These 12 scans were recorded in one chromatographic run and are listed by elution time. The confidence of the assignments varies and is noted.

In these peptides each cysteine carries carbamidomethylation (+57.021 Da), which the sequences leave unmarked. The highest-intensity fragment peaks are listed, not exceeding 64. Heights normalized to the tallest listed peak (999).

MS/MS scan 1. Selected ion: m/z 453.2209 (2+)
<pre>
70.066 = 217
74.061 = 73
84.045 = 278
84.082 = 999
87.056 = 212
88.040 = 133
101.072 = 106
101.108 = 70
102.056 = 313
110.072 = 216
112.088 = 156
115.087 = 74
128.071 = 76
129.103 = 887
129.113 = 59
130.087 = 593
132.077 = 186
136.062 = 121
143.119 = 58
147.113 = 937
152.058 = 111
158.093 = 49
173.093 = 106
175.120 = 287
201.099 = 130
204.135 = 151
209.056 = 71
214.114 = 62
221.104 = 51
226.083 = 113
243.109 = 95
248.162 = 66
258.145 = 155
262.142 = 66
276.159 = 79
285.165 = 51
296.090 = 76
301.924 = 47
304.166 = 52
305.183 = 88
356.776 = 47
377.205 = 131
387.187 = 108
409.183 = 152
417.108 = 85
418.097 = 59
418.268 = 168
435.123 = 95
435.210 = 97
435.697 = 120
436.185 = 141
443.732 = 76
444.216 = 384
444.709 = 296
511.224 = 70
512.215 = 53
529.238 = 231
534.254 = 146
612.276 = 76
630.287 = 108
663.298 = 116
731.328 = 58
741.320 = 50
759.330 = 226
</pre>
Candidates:
#1 QREDTEK	very likely, 95%
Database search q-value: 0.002
Matched peaks:
- 147.113: y1 +K
- 276.159: y2 +E
- 377.205: y3 +T
- 285.165: b2 +QR
- 529.238: b4 +ED
- 630.287: b5 +T
- 759.330: b6 +E
- 129.103: y1-H2O
- 130.087: y1-NH3
- 258.145: y2-H2O
- 511.224: b4-H2O
- 512.215: b4-NH3
- 612.276: b5-H2O
- 741.320: b6-H2O
- 101.072: a1
- 444.216: prec-H2O 2+
- 444.709: prec-NH3 2+
- 74.061: immonium T
- 84.045: immonium E-H2O
- 84.082: immonium K-NH3
- 88.040: immonium D
- 101.108: immonium K
- 102.056: immonium E
- 112.088: immonium R-NH3
- 129.113: immonium R

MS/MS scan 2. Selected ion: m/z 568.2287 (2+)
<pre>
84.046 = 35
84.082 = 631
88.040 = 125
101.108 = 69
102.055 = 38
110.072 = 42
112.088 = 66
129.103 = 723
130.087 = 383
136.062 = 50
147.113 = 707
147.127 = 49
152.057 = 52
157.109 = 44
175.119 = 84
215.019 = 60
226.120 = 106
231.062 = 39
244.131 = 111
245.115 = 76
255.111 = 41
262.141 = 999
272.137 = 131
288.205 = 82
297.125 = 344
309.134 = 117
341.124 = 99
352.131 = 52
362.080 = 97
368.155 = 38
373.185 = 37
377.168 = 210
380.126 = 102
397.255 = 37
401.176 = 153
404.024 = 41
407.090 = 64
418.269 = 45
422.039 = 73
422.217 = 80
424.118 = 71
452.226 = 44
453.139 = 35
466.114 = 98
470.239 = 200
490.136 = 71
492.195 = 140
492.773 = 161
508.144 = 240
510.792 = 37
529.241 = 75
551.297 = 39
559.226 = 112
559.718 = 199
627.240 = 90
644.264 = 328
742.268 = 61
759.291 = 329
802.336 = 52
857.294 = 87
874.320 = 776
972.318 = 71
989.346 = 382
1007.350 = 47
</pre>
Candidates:
#1 RDEQDDDDK	near certain, 99%
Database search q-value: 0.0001
Matched peaks:
- 147.113: y1 +K
- 262.141: y2 +D
- 377.168: y3 +D
- 492.195: y4 +D
- 272.137: b2 +RD
- 401.176: b3 +E
- 529.241: b4 +Q
- 644.264: b5 +D
- 759.291: b6 +D
- 874.320: b7 +D
- 989.346: b8 +D
- 129.103: y1-H2O
- 130.087: y1-NH3
- 244.131: y2-H2O
- 245.115: y2-NH3
- 255.111: b2-NH3
- 627.240: b5-NH3
- 742.268: b6-NH3
- 857.294: b7-NH3
- 972.318: b8-NH3
- 373.185: a3
- 559.226: prec-H2O 2+
- 559.718: prec-NH3 2+
- 231.062: int. DD
- 84.046: immonium E-H2O
- 84.082: immonium K-NH3
- 88.040: immonium D
- 101.108: immonium K
- 102.055: immonium E
- 112.088: immonium R-NH3

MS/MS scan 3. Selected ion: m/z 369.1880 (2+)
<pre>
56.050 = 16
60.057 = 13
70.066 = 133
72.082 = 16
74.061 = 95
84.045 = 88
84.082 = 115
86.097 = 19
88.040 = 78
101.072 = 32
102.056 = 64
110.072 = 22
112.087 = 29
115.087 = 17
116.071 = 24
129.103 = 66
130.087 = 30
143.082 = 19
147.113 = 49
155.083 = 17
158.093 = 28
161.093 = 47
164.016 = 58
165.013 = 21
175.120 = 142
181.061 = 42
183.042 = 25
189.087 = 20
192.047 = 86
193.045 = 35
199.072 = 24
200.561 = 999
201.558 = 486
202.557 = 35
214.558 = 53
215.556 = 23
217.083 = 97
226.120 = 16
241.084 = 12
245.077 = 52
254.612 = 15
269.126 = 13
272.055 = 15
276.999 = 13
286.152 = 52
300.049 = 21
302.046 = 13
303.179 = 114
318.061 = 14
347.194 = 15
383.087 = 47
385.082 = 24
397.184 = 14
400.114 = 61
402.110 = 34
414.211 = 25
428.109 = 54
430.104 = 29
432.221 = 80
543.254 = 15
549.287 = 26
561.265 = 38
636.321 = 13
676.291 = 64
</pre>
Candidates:
#1 TSTTAEK	very likely, 90%
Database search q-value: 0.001
Matched peaks:
- 147.113: y1 +K
- 347.194: y3 +AE
- 549.287: y5 +TT
- 636.321: y6 +S
- 189.087: b2 +TS
- 129.103: y1-H2O
- 130.087: y1-NH3
- 74.061: a1
- 161.093: a2
- 84.045: immonium E-H2O
- 84.082: immonium K-NH3
- 102.056: immonium E

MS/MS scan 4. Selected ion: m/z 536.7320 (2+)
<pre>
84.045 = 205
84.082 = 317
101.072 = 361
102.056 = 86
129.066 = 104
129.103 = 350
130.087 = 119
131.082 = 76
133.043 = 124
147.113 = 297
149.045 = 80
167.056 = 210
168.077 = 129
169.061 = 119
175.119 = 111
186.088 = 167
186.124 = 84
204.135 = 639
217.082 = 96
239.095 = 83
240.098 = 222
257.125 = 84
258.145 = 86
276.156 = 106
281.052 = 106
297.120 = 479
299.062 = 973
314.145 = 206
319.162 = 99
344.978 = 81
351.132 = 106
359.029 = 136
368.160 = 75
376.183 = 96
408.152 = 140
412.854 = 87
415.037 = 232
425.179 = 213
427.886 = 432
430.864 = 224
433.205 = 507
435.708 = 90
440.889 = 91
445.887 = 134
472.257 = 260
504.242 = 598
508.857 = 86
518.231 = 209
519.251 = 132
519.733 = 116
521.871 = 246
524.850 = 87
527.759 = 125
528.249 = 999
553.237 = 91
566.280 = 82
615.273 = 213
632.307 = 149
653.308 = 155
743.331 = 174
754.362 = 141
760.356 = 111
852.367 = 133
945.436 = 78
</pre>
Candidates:
#1 ASCTSSTSGSK	very likely, 90%
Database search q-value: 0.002
Matched peaks:
- 147.113: y1 +K
- 566.280: y6
- 653.308: y7 +S
- 754.362: y8 +T
- 129.103: y1-H2O
- 130.087: y1-NH3
- 131.082: a2
- 84.082: immonium K-NH3
- 133.043: immonium C(cam)
Likely interfering peptide: QGQQQAGGDGK (2+), giving b2 186.088, y2 204.135, b3 314.145, y3 319.162, y4 376.183, y5 433.205, y6 504.242, y8 760.356, y10 945.436

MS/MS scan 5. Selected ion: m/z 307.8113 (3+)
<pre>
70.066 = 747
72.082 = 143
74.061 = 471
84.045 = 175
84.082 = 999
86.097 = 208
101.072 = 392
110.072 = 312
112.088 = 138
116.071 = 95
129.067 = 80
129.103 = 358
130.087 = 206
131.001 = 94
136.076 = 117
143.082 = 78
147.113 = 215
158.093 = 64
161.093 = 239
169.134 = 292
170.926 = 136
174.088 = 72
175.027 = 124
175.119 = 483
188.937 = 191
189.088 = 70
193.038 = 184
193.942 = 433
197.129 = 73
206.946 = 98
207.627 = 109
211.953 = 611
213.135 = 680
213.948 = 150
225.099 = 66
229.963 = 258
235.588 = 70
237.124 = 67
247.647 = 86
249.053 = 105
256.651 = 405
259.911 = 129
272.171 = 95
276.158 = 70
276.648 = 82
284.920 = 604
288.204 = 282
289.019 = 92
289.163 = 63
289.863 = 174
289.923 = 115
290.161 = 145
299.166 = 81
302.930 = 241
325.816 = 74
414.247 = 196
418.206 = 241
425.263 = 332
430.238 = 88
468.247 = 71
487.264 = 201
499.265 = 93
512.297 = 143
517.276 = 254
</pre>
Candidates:
#1 TYSSGHNR	likely, 80%
Matched peaks:
- 175.119: y1 +R
- 289.163: y2 +N
- 158.093: y1-NH3
- 74.061: a1
- 237.124: a2
- 110.072: immonium H
- 112.088: immonium R-NH3
- 136.076: immonium Y

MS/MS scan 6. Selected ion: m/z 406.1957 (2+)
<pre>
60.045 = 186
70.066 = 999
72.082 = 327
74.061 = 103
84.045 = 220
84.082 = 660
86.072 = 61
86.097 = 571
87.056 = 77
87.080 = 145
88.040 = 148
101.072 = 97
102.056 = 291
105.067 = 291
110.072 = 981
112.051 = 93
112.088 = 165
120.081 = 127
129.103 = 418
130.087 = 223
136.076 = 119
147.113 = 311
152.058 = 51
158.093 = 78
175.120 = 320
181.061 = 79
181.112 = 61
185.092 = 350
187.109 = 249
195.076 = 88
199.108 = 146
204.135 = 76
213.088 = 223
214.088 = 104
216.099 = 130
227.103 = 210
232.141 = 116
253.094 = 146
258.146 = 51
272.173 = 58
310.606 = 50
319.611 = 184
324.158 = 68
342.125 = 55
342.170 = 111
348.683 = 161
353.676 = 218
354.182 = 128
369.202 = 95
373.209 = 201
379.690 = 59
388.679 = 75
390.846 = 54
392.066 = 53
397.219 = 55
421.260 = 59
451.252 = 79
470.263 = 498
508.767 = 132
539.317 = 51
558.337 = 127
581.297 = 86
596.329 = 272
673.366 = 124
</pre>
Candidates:
#1 DPEPPEK	near certain, 99%
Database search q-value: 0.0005
Matched peaks:
- 147.113: y1 +K
- 373.209: y3 +PE
- 470.263: y4 +P
- 348.683: y6 2+ +PE
- 213.088: b2 +DP
- 129.103: y1-H2O
- 130.087: y1-NH3
- 258.146: y2-H2O
- 581.297: y5-H2O
- 195.076: b2-H2O
- 88.040: a1
- 185.092: a2
- 324.158: int. PEP
- 70.066: immonium P
- 84.045: immonium E-H2O
- 84.082: immonium K-NH3
- 102.056: immonium E

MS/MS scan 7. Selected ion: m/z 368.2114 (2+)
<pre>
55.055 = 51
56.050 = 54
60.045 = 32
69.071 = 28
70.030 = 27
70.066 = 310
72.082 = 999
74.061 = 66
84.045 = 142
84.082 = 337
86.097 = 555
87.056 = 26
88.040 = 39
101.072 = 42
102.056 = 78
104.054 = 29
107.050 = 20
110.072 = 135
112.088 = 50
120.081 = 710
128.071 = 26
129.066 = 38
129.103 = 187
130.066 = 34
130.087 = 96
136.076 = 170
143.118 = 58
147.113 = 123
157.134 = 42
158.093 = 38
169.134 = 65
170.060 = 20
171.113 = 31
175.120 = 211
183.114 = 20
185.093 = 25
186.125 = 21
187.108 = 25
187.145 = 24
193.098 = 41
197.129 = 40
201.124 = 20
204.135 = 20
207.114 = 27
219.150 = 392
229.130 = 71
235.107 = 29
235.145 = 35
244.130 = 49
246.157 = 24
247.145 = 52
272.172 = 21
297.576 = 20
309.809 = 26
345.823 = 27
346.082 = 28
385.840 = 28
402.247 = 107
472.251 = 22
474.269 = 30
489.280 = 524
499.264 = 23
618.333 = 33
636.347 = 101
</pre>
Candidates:
#1 VFSGVAR	very likely, 95%
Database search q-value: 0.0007
Matched peaks:
- 175.120: y1 +R
- 246.157: y2 +A
- 402.247: y4 +GV
- 489.280: y5 +S
- 636.347: y6 +F
- 247.145: b2 +VF
- 158.093: y1-NH3
- 618.333: y6-H2O
- 219.150: a2
- 143.118: int. VA-CO
- 171.113: int. VA
- 207.114: int. FS-CO
- 235.107: int. FS
- 244.130: int. SGV
- 60.045: immonium S
- 72.082: immonium V
- 112.088: immonium R-NH3
- 120.081: immonium F

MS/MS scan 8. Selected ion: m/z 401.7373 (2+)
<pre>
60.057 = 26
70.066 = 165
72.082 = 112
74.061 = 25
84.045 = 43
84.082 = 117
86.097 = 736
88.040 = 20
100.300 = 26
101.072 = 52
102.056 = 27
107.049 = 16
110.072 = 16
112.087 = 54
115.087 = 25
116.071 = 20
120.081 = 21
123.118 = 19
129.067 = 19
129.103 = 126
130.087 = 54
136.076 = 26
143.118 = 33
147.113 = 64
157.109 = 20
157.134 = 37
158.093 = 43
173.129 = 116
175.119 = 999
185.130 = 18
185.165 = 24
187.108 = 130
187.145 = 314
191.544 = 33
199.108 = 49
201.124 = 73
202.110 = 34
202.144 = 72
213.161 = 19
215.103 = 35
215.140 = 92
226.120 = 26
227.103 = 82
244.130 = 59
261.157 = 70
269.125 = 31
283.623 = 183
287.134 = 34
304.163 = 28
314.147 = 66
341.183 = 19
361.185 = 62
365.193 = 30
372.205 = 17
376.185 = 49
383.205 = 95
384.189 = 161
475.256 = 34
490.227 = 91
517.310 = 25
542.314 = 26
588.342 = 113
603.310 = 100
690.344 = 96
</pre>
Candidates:
#1 TLLVDNK	near certain, 99%
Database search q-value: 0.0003
Matched peaks:
- 147.113: y1 +K
- 261.157: y2 +N
- 376.185: y3 +D
- 475.256: y4 +V
- 588.342: y5 +L
- 215.140: b2 +TL
- 542.314: b5 +LVD
- 129.103: y1-H2O
- 130.087: y1-NH3
- 244.130: y2-NH3
- 74.061: a1
- 187.145: a2
- 72.082: immonium V
- 84.082: immonium K-NH3
- 86.097: immonium L/I
- 88.040: immonium D

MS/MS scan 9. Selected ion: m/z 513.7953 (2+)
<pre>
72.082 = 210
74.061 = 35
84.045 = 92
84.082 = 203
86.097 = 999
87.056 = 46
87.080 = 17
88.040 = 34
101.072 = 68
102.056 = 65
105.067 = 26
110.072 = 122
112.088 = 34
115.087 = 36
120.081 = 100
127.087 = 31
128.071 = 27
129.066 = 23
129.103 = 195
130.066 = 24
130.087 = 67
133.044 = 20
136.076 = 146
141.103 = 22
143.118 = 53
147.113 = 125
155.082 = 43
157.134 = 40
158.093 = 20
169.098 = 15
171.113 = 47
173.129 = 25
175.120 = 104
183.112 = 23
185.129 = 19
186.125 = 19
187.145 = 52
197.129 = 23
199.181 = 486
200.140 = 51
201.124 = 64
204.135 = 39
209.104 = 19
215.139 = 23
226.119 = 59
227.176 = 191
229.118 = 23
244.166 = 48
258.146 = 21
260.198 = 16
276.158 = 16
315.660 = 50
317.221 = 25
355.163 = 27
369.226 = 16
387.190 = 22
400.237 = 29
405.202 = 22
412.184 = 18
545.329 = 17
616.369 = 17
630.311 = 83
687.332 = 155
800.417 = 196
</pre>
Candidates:
#1 LILGPQEEK	near certain, 99%
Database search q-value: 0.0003
Matched peaks:
- 147.113: y1 +K
- 276.158: y2 +E
- 405.202: y3 +E
- 630.311: y5 +PQ
- 315.660: y5 2+
- 687.332: y6 +G
- 800.417: y7 +L
- 227.176: b2 +LI
- 129.103: y1-H2O
- 130.087: y1-NH3
- 258.146: y2-H2O
- 387.190: y3-H2O
- 199.181: a2
- 127.087: int. GP-CO
- 143.118: int. LG-CO
- 155.082: int. GP
- 171.113: int. LG
- 226.119: int. PQ
- 355.163: int. PQE
- 412.184: int. GPQE
- 84.045: immonium E-H2O
- 84.082: immonium K-NH3
- 86.097: immonium L/I
- 101.072: immonium Q
- 102.056: immonium E

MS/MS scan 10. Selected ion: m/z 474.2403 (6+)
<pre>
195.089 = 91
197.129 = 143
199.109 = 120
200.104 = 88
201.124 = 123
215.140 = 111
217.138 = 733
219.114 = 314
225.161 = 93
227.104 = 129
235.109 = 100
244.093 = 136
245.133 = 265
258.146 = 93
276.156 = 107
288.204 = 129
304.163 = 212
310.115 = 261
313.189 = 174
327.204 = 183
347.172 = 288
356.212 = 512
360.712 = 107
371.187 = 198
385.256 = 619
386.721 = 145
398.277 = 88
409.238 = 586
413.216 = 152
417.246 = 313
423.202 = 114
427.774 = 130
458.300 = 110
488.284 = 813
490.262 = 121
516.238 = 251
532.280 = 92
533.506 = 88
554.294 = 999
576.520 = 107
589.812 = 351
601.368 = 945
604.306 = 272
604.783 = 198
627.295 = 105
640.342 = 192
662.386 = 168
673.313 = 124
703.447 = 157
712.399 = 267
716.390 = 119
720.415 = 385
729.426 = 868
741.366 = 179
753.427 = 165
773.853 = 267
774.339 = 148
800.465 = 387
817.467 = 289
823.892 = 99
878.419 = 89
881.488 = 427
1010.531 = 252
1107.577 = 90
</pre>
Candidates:
#1 IGVGVIDGHIYAVGGSHGCIHHNSVER	very likely, 90%
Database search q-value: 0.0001
Matched peaks:
- 304.163: y2 +ER
- 490.262: y4 +SV
- 604.306: y5 +N
- 741.366: y6 +H
- 371.187: y6 2+
- 878.419: y7 +H
- 604.783: y10 2+ +GCI
- 673.313: y11 2+ +H
- 773.853: y14 2+ +GGS
- 516.238: y14 3+
- 627.295: y17 3+ +YAV
- 327.204: b4
Likely interfering peptide: MLAPEGALNIHEK (3+), giving b2 245.133, y2 276.156, y3 413.216, y5 640.342, y6 753.427, y8 881.488, b10 1010.531, y10 1107.577

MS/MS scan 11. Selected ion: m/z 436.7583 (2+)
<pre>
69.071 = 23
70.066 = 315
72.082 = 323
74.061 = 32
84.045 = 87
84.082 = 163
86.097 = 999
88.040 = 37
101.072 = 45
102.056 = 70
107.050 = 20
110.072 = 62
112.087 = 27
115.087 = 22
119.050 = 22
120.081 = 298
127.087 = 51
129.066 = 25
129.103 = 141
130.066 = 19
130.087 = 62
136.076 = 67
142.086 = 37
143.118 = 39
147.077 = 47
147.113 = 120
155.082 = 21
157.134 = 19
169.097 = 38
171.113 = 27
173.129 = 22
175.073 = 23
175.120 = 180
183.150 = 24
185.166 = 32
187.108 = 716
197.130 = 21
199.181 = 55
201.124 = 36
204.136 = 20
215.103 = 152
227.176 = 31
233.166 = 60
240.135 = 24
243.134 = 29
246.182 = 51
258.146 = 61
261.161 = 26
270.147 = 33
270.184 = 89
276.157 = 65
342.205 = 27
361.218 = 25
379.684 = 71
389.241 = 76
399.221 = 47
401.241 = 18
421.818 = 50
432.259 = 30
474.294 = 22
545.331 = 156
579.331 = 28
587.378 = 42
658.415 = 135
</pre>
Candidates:
#1 DVIGVLEK	near certain, 98%
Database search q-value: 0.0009
Matched peaks:
- 147.113: y1 +K
- 276.157: y2 +E
- 389.241: y3 +L
- 545.331: y5 +GV
- 658.415: y6 +I
- 215.103: b2 +DV
- 129.103: y1-H2O
- 130.087: y1-NH3
- 258.146: y2-H2O
- 88.040: a1
- 187.108: a2
- 143.118: int. IG-CO
- 171.113: int. IG
- 243.134: int. LE
- 270.184: int. VIG
- 342.205: int. VLE
- 72.082: immonium V
- 84.045: immonium E-H2O
- 84.082: immonium K-NH3
- 86.097: immonium L/I
- 102.056: immonium E

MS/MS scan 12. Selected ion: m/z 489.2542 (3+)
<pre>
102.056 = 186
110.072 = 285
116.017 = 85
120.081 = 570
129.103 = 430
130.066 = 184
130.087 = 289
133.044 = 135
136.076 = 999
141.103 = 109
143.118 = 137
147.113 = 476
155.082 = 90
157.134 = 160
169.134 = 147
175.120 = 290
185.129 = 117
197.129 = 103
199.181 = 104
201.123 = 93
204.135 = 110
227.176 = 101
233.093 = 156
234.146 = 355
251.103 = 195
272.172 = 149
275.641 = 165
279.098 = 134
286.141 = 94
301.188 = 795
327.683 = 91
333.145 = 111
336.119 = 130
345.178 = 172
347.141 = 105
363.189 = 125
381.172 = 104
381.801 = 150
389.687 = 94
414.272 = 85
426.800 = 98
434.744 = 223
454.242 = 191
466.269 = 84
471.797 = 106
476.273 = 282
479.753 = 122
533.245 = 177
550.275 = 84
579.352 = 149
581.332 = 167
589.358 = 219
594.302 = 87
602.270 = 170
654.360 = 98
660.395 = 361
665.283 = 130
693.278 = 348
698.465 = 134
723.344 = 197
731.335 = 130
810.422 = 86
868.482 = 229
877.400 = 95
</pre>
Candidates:
#1 FRDNCLAILESK	near certain, 99%
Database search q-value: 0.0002
Matched peaks:
- 147.113: y1 +K
- 234.146: y2 +S
- 363.189: y3 +E
- 476.273: y4 +L
- 589.358: y5 +I
- 660.395: y6 +A
- 533.245: b4
- 693.278: b5 +C
- 347.141: b5 2+
- 877.400: b7 +LA
- 129.103: y1-H2O
- 130.087: y1-NH3
- 345.178: y3-H2O
- 665.283: a5
- 102.056: immonium E
- 120.081: immonium F
- 133.044: immonium C(cam)

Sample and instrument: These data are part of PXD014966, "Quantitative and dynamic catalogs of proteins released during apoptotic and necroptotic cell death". The biological source of the sample is Homo sapiens. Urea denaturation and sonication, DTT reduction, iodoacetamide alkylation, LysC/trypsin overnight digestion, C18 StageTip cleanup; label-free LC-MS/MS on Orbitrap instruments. The sample: time: 7 h; method: label-free. Cleavage enzyme: trypsin. Note that fragmentation was by HCD.